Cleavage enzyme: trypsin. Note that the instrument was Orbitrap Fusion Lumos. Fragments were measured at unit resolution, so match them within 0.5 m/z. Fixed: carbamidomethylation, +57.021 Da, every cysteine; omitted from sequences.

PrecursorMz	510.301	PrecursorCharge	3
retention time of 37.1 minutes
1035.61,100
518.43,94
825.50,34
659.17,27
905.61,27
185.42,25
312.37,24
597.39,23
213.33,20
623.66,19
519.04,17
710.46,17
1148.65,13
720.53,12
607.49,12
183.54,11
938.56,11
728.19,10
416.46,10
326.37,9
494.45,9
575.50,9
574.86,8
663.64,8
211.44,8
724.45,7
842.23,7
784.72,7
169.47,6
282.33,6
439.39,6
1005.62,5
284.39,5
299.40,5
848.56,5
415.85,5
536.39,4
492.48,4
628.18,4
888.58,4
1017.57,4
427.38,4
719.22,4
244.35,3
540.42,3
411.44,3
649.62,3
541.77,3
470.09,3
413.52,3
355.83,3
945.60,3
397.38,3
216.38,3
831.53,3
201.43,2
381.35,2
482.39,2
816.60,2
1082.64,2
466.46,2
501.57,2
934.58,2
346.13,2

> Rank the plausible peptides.
1. LVAPLPIDIGLDHR (confidence 99%)

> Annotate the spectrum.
{"312.37": "y2+", "427.38": "y3+", "540.42": "y4+", "597.39": "y5+", "299.40": "y5++", "710.46": "y6+", "355.83": "y6++", "825.50": "y7+", "413.52": "y7++", "938.56": "y8+", "1035.61": "y9+", "518.43": "y9++", "1148.65": "y10+", "574.86": "y10++", "623.66": "y11++", "659.17": "y12++", "213.33": "b2+", "284.39": "b3+", "381.35": "b4+", "494.45": "b5+", "1017.57": "y9-H2O+", "466.46": "a5+"}

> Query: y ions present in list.
y2, y3, y4, y5, y6, y7, y8, y9, y10, y11 and y12.

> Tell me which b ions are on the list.
b2, b3, b4 and b5.